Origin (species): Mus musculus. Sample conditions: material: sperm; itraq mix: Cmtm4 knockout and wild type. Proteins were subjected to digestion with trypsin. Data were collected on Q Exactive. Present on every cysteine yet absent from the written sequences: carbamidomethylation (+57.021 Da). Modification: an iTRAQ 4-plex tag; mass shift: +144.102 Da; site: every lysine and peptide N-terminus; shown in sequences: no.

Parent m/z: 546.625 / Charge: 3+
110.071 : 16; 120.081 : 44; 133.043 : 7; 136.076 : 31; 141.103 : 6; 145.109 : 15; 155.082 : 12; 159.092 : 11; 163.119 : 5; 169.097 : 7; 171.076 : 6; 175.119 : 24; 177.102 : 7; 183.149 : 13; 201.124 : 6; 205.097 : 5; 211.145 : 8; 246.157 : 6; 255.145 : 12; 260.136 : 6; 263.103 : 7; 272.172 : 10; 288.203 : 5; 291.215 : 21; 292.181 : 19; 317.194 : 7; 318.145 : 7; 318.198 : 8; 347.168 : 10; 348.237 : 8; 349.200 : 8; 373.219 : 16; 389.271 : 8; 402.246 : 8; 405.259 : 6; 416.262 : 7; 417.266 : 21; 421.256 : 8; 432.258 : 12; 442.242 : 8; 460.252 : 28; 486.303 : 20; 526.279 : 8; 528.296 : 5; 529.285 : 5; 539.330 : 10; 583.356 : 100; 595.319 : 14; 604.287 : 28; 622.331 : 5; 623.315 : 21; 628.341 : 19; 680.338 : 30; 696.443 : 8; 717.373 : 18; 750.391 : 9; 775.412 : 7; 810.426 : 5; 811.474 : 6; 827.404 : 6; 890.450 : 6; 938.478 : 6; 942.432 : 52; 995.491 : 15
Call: N[Deamidated]SLYGFDIPLTPR
Probability correct: 99%
PTMs: deamidation on N1
Molecular formula: C73[13C]3H116N17[15N]O22
Calculated monoisotopic mass: 1636.8583 Da
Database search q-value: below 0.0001
Source protein: EF-hand calcium-binding domain-containing protein 6 (Efcab6, Q6P1E8)
Precursor neutral mass: 1636.853 Da
Order taken from the database: none
Annotated peaks: 120.081 (immonium F) | 136.076 (immonium Y) | 145.109 (whole tag) | 175.119 (y1+) | 177.102 (internal-GF-CO) | 183.149 (internal-IP-CO) | 201.124 (internal-SL) | 205.097 (internal-GF) | 211.145 (internal-IP) | 255.145 (y2-NH3+) | 260.136 (b1+) | 263.103 (internal-FD) | 272.172 (y2+) | 292.181 (y5++) | 347.168 (b2+) | 373.219 (y3+) | 432.258 (a3+) | 442.242 (b3-H2O+) | 460.252 (b3+) | 486.303 (y4+) | 583.356 (y5+) | 595.319 (a4+) | 623.315 (b4+) | 680.338 (b5+) | 696.443 (y6+) | 811.474 (y7+) | 827.404 (b6+) | 942.432 (b7+)